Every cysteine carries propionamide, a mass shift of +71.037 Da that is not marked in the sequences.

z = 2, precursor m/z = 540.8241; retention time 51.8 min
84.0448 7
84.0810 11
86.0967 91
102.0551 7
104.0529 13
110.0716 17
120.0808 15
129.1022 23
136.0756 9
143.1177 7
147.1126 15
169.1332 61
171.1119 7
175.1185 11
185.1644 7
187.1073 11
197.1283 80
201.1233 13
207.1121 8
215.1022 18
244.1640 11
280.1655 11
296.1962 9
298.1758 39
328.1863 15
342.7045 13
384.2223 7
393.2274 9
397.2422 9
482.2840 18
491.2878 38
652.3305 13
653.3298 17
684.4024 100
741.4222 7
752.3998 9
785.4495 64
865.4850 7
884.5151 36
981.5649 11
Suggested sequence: VPVTPGELLR
Match confidence: 0.99
Modifications: none
Precursor mass error: -0.2 ppm
Bonds covered: 5 of 9
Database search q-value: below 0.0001
Measured neutral mass: 1079.634 Da
Order not shown by the fragments: P5-L9
Fragment matches:
ion	m/z
imm. E-H2O	84.0448
imm. L/I	86.0967
imm. E	102.0551
a2	169.1332
y1	175.1185
b2	197.1283
int VT	201.1233
int PVT-H2O	280.1655
b3	296.1962
int PVT	298.1758
y6^2	342.7045
y7-H2O^2	384.2223
y7^2	393.2274
b4	397.2422
y9-H2O^2	482.2840
y9^2	491.2878
y6	684.4024
y7	785.4495
y8	884.5151
y9	981.5649

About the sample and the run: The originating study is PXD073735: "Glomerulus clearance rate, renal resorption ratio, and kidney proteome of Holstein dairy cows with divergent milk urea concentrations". Sample from Bos taurus. Proteolytic enzyme: trypsin. The mass spectrometer used for acquisition was Q Exactive HF.